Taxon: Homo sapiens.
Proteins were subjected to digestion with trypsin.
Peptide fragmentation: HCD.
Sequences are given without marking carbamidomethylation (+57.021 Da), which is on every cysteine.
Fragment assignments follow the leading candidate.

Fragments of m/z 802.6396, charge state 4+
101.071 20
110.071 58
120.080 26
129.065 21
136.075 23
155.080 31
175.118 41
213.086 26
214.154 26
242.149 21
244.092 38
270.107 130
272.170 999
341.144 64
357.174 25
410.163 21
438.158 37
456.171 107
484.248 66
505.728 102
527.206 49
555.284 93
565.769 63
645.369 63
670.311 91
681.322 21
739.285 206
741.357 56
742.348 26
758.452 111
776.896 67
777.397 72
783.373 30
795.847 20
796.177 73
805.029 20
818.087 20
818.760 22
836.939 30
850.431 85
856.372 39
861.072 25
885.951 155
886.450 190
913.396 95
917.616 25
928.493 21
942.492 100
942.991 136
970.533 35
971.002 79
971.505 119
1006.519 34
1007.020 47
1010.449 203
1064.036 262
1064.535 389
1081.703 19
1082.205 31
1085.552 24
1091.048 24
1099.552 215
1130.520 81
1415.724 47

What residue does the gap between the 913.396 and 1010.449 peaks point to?
The distance between the peaks is 97.053, which fits the residue mass of proline (P), 97.053.

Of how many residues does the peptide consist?
The peptide is 30 residues long.

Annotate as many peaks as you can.
175.118 [y_1 +R], 272.170 [y_2 +P], 484.248 [y_4 +PD], 555.284 [y_5 +A], 670.311 [y_6 +D], 856.372 [y_8 +DA], 913.396 [y_9 +G], 1010.449 [y_10 +P], 505.728 [y_10(2+)], 645.369 [b_5], 758.452 [b_6 +L], 970.533 [b_8 +PD], 1415.724 [b_12], 776.896 [b_13(2+) +H], 850.431 [b_14(2+) +F], 885.951 [b_15(2+) +A], 942.492 [b_16(2+) +L], 971.002 [b_17(2+) +G], 1006.519 [b_18(2+) +A], 1064.036 [b_19(2+) +D], 1099.552 [b_20(2+) +A], 1091.048 [b_20-NH3(2+)], 101.071 [int GA-CO], 129.065 [int GA], 155.080 [int PG], 213.086 [int PD], 242.149 [int ALG], 244.092 [int GAD], 270.107 [int PGD], 341.144 [int DAPG], 357.174 [int LGAD], 456.171 [int PGDAD], 527.206 [int PGDADA], 110.071 [imm(H)], 120.080 [imm(F)], 777.397 [b_13(2+)+i], 886.450 [b_15(2+)+i], 942.991 [b_16(2+)+i], 971.505 [b_17(2+)+i], 1007.020 [b_18(2+)+i], 1064.535 [b_19(2+)+i]

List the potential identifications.
  RFVLELPDCTLAHFALGADAPGDADAPDPR	very strong, 99%

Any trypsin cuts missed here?
Uncut after R1; total 1.